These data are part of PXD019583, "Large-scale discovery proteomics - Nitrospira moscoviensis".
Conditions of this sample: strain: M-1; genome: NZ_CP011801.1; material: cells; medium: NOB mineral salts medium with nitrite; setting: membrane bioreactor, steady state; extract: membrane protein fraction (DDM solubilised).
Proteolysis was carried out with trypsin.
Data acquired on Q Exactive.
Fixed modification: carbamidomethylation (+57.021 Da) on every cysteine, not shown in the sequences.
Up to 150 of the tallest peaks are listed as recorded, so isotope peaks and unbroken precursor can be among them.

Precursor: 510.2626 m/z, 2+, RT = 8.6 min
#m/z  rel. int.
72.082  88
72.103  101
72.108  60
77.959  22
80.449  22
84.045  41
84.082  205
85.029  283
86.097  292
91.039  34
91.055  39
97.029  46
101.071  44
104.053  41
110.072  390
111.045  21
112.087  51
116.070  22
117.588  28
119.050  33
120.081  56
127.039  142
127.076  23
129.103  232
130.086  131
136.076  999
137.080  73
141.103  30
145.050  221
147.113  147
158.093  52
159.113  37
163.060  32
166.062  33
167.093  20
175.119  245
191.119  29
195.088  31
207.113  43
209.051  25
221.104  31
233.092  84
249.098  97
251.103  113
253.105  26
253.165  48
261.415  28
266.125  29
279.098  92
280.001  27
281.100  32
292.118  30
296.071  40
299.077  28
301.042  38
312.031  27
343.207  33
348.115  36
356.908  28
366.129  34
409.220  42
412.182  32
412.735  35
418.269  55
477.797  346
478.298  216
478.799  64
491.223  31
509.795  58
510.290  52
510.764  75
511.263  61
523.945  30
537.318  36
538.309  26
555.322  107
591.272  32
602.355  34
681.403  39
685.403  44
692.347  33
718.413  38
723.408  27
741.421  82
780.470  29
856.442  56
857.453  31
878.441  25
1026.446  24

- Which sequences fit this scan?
  1. YDSVHGTLK (0.99)

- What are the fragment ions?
  72.082 is imm(V) | 84.082 is imm(K-17) | 86.097 is imm(L/I) | 110.072 is imm(H) | 129.103 is y1-18 | 130.086 is y1-17 | 136.076 is imm(Y) | 137.080 is imm(Y) isotope | 147.113 is y1 | 167.093 is internal-HG-28 | 195.088 is internal-HG | 251.103 is a2 | 279.098 is b2 | 348.115 is b3-18 | 366.129 is b3 | 409.220 is internal-HGTL | 418.269 is y4 | 537.318 is y5-18 | 538.309 is y5-17 | 555.322 is y5 | 723.408 is y7-18 | 741.421 is y7 | 856.442 is y8

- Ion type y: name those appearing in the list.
  y1, y4, y5, y7 and y8.